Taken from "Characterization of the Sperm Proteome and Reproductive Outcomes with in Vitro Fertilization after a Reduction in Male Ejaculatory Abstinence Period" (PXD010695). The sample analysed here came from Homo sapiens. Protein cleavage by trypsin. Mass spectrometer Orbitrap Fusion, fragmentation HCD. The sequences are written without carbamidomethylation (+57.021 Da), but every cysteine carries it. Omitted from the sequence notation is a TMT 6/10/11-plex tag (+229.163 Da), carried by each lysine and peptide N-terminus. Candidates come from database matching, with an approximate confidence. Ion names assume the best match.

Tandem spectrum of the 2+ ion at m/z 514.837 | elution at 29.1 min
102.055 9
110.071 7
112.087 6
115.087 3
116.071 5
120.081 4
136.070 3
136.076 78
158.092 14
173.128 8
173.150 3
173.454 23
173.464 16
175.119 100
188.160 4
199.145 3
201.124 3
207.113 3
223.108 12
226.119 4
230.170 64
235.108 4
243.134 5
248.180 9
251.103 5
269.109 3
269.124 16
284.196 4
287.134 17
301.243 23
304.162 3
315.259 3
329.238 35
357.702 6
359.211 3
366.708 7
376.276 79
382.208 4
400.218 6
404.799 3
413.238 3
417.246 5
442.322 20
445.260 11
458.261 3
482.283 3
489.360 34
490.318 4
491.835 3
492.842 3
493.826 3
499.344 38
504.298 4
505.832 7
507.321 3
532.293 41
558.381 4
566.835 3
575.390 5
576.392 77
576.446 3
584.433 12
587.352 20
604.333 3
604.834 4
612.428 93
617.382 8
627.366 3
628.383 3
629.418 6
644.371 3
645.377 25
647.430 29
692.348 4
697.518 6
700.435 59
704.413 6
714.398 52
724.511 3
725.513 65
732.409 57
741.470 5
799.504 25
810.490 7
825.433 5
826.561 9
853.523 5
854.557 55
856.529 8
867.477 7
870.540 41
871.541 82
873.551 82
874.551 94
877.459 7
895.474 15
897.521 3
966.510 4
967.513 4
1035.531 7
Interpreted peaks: 175.12 [y1+], 304.16 [y2+], 417.25 [y3+], 587.35 [y5+], 700.44 [y6+], 329.24 [b1+], 442.32 [b2+], 499.34 [b3+], 612.43 [b4+], 725.51 [b5+], 854.56 [b6+], 158.09 [y1-NH3+], 287.13 [y2-NH3+], 400.22 [y3-NH3+], 301.24 [a1+], 584.43 [a4+], 697.52 [a5+], 826.56 [a6+], 505.83 [prec-H2O++], 284.20 [int(LGL)], 413.24 [int(GLLE)], 102.06 [immonium E], 112.09 [immonium R-NH3], 230.17 [cleaved tag]
Possible peptides:
* VLGLLER (firm)
Elemental formula: C44[13C]4H86N11[15N]O12; Theoretical neutral mass: 1027.6593 Da; Bond coverage: 6 of 6; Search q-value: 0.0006; From protein: Nondiscriminating glutamyl-tRNA synthetase EARS2, mitochondrial (EARS2, Q5JPH6); Protein positions: 449-455; Precursor neutral mass: 1027.659 Da; Stretches of unproven order: none